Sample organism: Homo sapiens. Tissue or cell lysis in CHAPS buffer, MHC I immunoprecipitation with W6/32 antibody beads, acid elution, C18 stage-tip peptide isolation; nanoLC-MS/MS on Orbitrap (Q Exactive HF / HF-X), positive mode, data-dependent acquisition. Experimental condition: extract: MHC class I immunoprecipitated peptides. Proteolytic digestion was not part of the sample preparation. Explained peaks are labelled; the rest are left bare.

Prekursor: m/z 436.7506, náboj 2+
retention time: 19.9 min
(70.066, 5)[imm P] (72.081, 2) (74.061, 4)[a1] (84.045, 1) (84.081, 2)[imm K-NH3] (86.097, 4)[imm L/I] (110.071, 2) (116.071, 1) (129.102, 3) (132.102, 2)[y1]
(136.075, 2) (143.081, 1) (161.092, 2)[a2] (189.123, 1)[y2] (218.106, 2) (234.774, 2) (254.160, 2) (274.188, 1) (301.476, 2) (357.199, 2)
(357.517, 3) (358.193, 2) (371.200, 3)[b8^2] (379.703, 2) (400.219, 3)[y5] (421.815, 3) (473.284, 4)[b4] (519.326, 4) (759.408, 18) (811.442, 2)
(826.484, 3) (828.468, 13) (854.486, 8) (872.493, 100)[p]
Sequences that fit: {"TSRKPGGGL": "90%"}
Calculated monoisotopic mass: 871.4876 Da
Precursor error: -1.1 ppm
Explained intensity: 62%
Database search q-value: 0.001
Source protein: Inter-alpha-trypsin inhibitor heavy chain H4 (ITIH4, Q3T052)
Protein positions: 634-642
Protein's organism: Bos taurus
Observed mass: 871.487 Da